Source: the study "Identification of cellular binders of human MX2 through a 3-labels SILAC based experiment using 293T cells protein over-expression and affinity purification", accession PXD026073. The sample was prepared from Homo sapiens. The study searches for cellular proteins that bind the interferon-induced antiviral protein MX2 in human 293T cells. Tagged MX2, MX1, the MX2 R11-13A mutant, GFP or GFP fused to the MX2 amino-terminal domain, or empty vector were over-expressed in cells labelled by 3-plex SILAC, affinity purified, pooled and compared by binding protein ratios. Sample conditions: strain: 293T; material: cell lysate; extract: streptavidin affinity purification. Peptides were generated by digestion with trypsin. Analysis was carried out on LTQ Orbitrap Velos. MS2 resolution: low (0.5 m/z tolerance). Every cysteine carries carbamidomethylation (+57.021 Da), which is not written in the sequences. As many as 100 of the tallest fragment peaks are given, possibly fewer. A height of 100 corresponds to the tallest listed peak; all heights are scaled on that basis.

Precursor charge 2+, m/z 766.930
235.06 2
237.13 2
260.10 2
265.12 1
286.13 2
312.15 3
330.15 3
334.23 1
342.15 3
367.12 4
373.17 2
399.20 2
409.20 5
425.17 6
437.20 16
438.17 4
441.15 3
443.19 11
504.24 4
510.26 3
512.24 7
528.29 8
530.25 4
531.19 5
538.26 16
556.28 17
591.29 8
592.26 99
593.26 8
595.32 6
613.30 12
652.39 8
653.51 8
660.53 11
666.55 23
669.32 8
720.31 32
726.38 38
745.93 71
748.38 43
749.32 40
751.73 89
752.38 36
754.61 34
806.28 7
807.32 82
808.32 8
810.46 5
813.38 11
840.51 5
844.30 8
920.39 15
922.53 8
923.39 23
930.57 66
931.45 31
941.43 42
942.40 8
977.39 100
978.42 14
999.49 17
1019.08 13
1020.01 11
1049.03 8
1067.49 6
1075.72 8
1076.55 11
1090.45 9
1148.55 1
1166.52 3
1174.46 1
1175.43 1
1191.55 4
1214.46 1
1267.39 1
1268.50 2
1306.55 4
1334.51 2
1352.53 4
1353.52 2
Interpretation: LLDTIGISQPQWR[Label:13C(6)] (confidence 99%)
Elemental formula: C63[13C]6H111N19O20 | Monoisotopic mass: 1531.8454 Da | Intensity explained: 47% | Bonds covered: 10 of 12 | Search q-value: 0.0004 | Observed mass: 1531.845 Da | Stretches of unproven order: P10-Q11
Fragment assignments: 342.15 = b3, 367.12 = y2, 425.17 = b4-H2O, 443.19 = b4, 528.29 = a5, 538.26 = b5-H2O, 556.28 = b5, 592.26 = y4, 593.26 = y4 iso1, 595.32 = b6-H2O, 613.30 = b6, 720.31 = y5, 726.38 = b7, 807.32 = y6, 808.32 = y6 iso1, 813.38 = b8, 920.39 = y7, 923.39 = b9-H2O, 941.43 = b9, 942.40 = b9 iso1, 977.39 = y8, 978.42 = y8 iso1, 1090.45 = y9, 1148.55 = b11-H2O, 1166.52 = b11, 1191.55 = y10, 1306.55 = y11, 1352.53 = b12, 1353.52 = b12 iso1